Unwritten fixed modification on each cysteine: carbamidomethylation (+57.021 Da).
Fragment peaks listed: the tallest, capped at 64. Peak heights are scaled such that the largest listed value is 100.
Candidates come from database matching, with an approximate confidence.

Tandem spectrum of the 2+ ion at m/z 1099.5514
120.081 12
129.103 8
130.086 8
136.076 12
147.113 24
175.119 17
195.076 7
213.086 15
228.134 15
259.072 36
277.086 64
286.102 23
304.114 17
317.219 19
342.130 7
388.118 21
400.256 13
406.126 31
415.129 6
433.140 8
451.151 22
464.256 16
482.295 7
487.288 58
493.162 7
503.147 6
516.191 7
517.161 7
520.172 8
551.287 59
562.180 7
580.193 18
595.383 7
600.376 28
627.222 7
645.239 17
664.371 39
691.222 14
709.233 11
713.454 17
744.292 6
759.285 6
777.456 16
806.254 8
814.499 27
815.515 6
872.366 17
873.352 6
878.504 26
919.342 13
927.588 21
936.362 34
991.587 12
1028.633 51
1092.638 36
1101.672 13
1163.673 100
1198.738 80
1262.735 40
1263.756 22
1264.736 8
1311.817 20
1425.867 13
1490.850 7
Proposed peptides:
* SSEM[+15.9949]EENLVATLTLLSM[+15.9949]GIK	0.99
Intensity explained: 82% | Cleavages seen: 15 of 19 | Residues whose order the peaks leave open: S1-E3, N7-L8, G18-I19
Peak annotations: 1163.67 = y11; 1198.74 = y12-CH4SO; 277.09 = internal EM[+15.9949]; 551.29 = y5; 487.29 = y5-CH4SO; 1028.63 = y10-CH4SO; 1262.74 = y12; 664.37 = y6; 1092.64 = y10; 936.36 = b8; 406.13 = internal EM[+15.9949]E; 600.38 = y6-CH4SO; 814.50 = y8-CH4SO; 878.50 = y8; 147.11 = y1; 286.10 = b3-H2O; 451.15 = b4; 927.59 = y9-CH4SO; 388.12 = internal EM[+15.9949]E-H2O; 317.22 = y3; 580.19 = b5; 304.11 = b3; 645.24 = b6-CH4SO; 872.37 = b8-CH4SO; 713.45 = y7-CH4SO; 464.26 = y4; 777.46 = y7; 228.13 = internal NL; 691.22 = b6-H2O; 919.34 = b8-NH3; 400.26 = y4-CH4SO; 1425.87 = y14-CH4SO; 991.59 = y9; 709.23 = b6; 130.09 = y1-NH3; 433.14 = b4-H2O; 520.17 = internal M[+15.9949]EEN; 806.25 = b7-NH3; 129.10 = y1-H2O; 516.19 = b5-CH4SO; 562.18 = b5-H2O; 493.16 = internal SEM[+15.9949]E; 759.29 = b7-CH4SO

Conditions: The study covers Spodoptera frugiperda and Trichoplusia ni. Conditions of this sample: strain: Sf21; material: cells; extract: tryptic peptides, high pH reversed-phase prefractionated; method: MaxQuant Andromeda peak list, HCD FTMS. Protease for the digest: trypsin. Multiply charged fragments may be listed at their singly charged m/z, since the data were charge-deconvoluted.